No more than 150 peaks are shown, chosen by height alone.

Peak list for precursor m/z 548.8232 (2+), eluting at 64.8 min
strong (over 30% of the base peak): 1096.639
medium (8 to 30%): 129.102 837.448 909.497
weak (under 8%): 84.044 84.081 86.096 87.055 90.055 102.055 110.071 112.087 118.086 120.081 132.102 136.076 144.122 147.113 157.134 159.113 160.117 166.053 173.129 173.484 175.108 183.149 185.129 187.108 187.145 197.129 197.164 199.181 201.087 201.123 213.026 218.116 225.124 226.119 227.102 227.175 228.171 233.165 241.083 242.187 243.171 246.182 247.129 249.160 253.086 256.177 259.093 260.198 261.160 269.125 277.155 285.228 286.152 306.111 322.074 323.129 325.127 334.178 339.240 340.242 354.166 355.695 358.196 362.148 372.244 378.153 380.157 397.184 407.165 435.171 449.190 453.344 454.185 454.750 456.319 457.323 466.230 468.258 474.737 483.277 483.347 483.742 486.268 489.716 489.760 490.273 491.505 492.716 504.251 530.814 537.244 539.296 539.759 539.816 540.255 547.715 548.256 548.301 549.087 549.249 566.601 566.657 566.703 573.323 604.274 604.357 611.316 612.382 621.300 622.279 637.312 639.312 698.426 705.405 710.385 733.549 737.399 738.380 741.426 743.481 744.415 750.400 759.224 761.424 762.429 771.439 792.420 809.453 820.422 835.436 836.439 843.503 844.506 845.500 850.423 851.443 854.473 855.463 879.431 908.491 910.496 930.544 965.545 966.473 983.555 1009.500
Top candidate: [-17.0265]-QLEERVVKL
Estimated confidence: 0.99
Modifications: cyclisation to pyroglutamate on the N-terminus; Elemental formula: C49H85N13O15; Matched intensity: 58%; Bond coverage: 6 of 8; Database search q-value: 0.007; Protein: Structural maintenance of chromosomes protein 4 (SMC4, Q9NTJ3); Location: 799-807
Assigned peaks: 132.102 y1 +L, 260.198 y2 +K, 743.481 y6, 372.244 y6++, 225.124 b2 +[-17.0265]-QL, 354.166 b3 +E, 639.312 b5 +ER, 738.380 b6 +V, 837.448 b7 +V, 965.545 b8 +K, 483.277 b8++, 242.187 y2-H2O, 243.171 y2-NH3, 621.300 b5-H2O, 622.279 b5-NH3, 820.422 b7-NH3, 84.044 a1, 197.129 a2, 611.316 a5, 710.385 a6, 809.453 a7, 539.816 precursor-H2O++, 1096.639 precursor, 84.081 immonium K-NH3, 86.096 immonium L/I, 102.055 immonium E, 112.087 immonium R-NH3
Probably co-isolated: RLYGM[+15.9949]ITDL [z=2] - 247.129 y2, 637.312 b5, 750.400 b6, 851.443 b7, 966.473 b8

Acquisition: Sample from Homo sapiens. Experimental condition: run type: fraction series; strain: SK-N-MC expressing HLA-A*02:01; material: cells; health: Ewing sarcoma; treatment: untreated; extract: HLA class I peptides (bb7.2 immunoprecipitation); fraction: 9. The workflow contained no protease digestion step. The instrument was Orbitrap Fusion.